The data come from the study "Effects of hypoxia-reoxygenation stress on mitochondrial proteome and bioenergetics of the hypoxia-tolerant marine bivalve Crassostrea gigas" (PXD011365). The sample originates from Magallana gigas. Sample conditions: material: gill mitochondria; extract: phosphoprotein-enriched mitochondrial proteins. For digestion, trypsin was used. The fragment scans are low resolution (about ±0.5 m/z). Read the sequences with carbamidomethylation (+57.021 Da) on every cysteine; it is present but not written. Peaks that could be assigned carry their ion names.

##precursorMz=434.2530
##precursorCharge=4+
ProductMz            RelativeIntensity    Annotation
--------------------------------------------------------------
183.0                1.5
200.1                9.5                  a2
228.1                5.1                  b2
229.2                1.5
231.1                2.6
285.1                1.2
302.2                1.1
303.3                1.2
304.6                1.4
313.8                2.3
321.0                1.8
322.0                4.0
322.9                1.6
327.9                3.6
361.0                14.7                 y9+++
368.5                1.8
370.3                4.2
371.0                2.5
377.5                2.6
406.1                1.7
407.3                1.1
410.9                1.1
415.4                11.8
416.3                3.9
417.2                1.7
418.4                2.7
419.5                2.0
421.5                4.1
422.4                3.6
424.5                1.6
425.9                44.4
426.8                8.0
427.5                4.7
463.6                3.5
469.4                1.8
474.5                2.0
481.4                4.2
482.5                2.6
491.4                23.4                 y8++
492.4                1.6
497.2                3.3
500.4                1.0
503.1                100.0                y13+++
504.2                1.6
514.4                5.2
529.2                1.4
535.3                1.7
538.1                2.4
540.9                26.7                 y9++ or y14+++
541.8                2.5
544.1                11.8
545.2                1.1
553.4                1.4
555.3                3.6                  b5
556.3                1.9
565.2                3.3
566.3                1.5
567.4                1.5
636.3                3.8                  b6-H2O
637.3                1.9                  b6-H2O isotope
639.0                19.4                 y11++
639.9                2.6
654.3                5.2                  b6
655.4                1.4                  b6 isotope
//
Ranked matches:
#1 NLTEPVVELVSHIKR: very high, 99%
Elemental formula: C77H132N22O23
Theoretical neutral mass: 1732.9836 Da
Share of listed intensity explained: 53%
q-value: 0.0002
Neutral mass: 1732.983 Da